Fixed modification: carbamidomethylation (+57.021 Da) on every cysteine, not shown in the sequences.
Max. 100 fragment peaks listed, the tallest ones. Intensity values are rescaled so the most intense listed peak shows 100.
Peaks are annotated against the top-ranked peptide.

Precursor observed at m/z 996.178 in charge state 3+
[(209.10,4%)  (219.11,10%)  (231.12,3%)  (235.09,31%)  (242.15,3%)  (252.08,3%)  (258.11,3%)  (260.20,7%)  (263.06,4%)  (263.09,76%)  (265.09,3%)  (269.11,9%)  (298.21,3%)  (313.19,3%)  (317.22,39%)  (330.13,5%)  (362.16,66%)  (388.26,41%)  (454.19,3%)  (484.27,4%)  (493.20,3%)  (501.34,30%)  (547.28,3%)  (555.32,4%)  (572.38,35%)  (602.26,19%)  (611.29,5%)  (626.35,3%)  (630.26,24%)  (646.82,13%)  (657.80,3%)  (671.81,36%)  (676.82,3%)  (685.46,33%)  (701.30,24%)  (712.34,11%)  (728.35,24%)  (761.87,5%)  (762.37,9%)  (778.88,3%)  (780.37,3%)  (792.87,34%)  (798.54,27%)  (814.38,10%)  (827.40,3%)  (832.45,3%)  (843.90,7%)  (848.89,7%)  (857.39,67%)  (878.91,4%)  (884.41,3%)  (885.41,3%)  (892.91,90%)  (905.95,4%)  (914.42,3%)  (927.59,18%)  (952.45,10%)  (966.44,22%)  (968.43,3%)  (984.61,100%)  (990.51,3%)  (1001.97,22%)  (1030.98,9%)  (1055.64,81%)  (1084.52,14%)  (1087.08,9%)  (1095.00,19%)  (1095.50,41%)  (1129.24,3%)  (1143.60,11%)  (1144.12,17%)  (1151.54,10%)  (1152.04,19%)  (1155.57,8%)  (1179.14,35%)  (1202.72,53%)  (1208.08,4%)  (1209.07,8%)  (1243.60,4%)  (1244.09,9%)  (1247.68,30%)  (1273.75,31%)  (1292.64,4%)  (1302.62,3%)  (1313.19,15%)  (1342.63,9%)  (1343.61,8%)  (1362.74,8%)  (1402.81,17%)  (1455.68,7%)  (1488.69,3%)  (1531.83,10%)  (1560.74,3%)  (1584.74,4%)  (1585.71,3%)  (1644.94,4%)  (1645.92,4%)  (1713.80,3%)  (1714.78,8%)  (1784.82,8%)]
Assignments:
260.20: y2 +LK
317.22: y3 +G
388.26: y4 +A
501.34: y5 +L
572.38: y6 +A
685.46: y7 +I
798.54: y8 +I
927.59: y9 +E
984.61: y10 +G
1055.64: y11 +A
1202.72: y12 +F
1273.75: y13 +A
1402.81: y14 +E
1531.83: y15 +E
1644.94: y16 +I
1087.08: y20²⁺
1179.14: y22²⁺ +AI
1247.68: y23²⁺ +H
1313.19: y24²⁺ +M
1362.74: y25²⁺ +V
263.09: b2 +MM
362.16: b3 +V
493.20: b4 +M
630.26: b5 +H
701.30: b6 +A
814.38: b7 +I
1084.52: b9 +NR
1342.63: b11 +EE
671.81: b11²⁺
1455.68: b12 +I
728.35: b12²⁺
1584.74: b13 +E
792.87: b13²⁺
1713.80: b14 +E
857.39: b14²⁺
1784.82: b15 +A
892.91: b15²⁺
966.44: b16²⁺ +F
1001.97: b17²⁺ +A
1095.00: b19²⁺ +GE
1151.54: b20²⁺ +I
1208.08: b21²⁺ +I
1243.60: b22²⁺ +A
848.89: b14-NH3²⁺
884.41: b15-NH3²⁺
235.09: a2
602.26: a5
990.51: precursor-NH3³⁺
209.10: internal-HA
219.11: internal-AF
231.12: internal-MV
242.15: internal-LAG
258.11: internal-AGE
269.11: internal-MH
298.21: internal-IIA
313.19: internal-ALAG
330.13: internal-EEA
1095.50: b19²⁺+i
1152.04: b20²⁺+i
Candidate peptides: {"MMVMHAINREEIEEAFAGEIIALAGLK": "99%"}
Mods: none
Formula: C131H216N34O39S3
Theoretical neutral mass: 2985.5126 Da
Bond coverage: 22 of 26
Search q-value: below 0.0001
Protein match: Elongation factor G (fusA, A1B023)
Species: Paracoccus denitrificans
Order not fixed by the main ion series: N8-R9, L26-K27

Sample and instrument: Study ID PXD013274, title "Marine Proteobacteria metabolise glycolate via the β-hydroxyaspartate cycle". The sample derives from Paracoccus denitrificans PD1222. Conditions of this sample: strain: PD1222; material: cells; time: mid-exponential phase; extract: SDS lysate, tryptic peptides (SP3). Peptides were generated by digestion with trypsin. The data come from Q Exactive.